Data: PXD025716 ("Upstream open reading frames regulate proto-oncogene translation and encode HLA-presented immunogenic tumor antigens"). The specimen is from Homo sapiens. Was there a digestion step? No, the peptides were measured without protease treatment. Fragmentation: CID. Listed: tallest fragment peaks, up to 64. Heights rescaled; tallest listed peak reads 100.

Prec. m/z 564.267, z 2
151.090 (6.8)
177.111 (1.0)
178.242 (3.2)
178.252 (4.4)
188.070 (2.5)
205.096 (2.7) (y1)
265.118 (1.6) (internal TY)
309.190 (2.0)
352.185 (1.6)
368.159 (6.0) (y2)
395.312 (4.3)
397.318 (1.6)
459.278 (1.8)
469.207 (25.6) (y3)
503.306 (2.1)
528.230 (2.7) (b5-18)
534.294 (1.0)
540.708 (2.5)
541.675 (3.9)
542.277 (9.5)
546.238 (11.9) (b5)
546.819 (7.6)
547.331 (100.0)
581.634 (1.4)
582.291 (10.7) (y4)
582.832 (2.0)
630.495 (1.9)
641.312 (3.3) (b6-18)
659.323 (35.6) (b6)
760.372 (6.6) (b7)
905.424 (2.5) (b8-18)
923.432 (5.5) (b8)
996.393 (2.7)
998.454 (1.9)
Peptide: SEDTLLTYW
Estimated probability: 99%
Alternatives: none found
Modified residues: none; Share of listed intensity explained: 41%; Bonds covered: 4 of 8; Protein match: Dedicator of cytokinesis protein 11 (DOCK11, Q5JSL3); Position in protein: 1294-1302; Precursor neutral mass: 1126.519 Da; Residues the ladder does not order: S1-L5